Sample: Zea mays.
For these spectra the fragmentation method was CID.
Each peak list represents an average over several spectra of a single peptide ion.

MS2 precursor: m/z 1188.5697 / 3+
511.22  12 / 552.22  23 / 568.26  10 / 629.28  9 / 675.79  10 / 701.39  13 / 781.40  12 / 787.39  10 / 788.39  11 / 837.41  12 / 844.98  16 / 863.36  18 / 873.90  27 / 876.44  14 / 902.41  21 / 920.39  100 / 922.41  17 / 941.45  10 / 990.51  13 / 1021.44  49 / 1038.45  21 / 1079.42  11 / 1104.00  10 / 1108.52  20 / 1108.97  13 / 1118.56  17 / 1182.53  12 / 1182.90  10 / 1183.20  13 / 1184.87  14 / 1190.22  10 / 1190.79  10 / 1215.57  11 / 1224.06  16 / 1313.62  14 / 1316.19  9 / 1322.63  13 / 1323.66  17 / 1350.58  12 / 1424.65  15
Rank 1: VASAIESFALEQLEANSGPAEVSELTGPDVM[+15.9949]EEK
Match confidence: 90%
Runners-up: n/a
Modified residues: oxidation on M31
Molecular formula: C152H243N37O59S
Monoisotopic mass: 3562.6873 Da
Bond coverage: 10 of 33
What each peak is:
511.22  12 (y9++) / 552.22  23 (y4) / 568.26  10 (?) / 629.28  9 (?) / 675.79  10 (y12++) / 701.39  13 (?) / 781.40  12 (?) / 787.39  10 (b8-H2O) / 788.39  11 (?) / 837.41  12 (?) / 844.98  16 (?) / 863.36  18 (y7) / 873.90  27 (y16++) / 876.44  14 (b9) / 902.41  21 (y17++) / 920.39  100 (y8) / 922.41  17 (?) / 941.45  10 (?) / 990.51  13 (?) / 1021.44  49 (y9) / 1038.45  21 (y20++) / 1079.42  11 (?) / 1104.00  10 (?) / 1108.52  20 (?) / 1108.97  13 (?) / 1118.56  17 (b11) / 1182.53  12 (prec-H2O+++) / 1182.90  10 (prec-NH3+++) / 1183.20  13 (?) / 1184.87  14 (?) / 1190.22  10 (?) / 1190.79  10 (?) / 1215.57  11 (?) / 1224.06  16 (?) / 1313.62  14 (?) / 1316.19  9 (?) / 1322.63  13 (?) / 1323.66  17 (?) / 1350.58  12 (y12) / 1424.65  15 (?)